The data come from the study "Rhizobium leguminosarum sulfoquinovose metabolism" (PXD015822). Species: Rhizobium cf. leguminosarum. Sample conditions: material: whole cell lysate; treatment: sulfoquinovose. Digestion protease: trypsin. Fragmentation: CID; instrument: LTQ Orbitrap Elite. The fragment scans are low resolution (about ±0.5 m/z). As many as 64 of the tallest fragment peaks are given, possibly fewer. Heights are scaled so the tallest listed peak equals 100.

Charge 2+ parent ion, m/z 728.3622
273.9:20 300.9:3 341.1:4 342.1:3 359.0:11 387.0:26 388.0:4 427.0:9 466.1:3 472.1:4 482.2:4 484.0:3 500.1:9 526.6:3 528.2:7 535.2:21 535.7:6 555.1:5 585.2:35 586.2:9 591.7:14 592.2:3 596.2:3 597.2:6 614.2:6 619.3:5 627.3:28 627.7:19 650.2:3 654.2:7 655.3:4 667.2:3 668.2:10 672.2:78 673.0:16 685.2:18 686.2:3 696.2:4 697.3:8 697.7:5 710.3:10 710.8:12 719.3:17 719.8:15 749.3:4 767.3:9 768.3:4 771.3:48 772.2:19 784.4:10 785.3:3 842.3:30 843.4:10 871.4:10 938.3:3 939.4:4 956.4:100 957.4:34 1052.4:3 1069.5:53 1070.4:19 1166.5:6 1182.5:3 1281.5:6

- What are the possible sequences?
  SDAIINAVSGTHDR - very strong, 99%

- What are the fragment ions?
  b3 (273.9), b4 (387.0), b4 isotope (388.0), y3 (427.0), a5 (472.1), b5-H2O (482.2), b5 (500.1), y4 (528.2), y10^2+ (535.2), y5 (585.2), y5 isotope (586.2), y11^2+ (591.7), b6-H2O (596.2), b6-NH3 (597.2), b6 (614.2), y12^2+ (627.3), y6-H2O (654.2), b7-H2O (667.2), b7-NH3 (668.2), y6 (672.2), y6 isotope (673.0), b7 (685.2), b7 isotope (686.2), p-H2O^2+ (719.3), b8-NH3 (767.3), b8-NH3 isotope (768.3), y7 (771.3), y7 isotope (772.2), b8 (784.4), b8 isotope (785.3), y8 (842.3), y8 isotope (843.4), b9 (871.4), y9-H2O (938.3), y9-NH3 (939.4), y9 (956.4), y9 isotope (957.4), y10-NH3 (1052.4), y10 (1069.5), y10 isotope (1070.4), b12 (1166.5), y11 (1182.5), b13 (1281.5)

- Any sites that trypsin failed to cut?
  Missed cleavages: none.

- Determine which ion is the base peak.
  m/z 956.4 is assigned as y9, that is, the last 9 residues (NAVSGTHDR), charge 1+.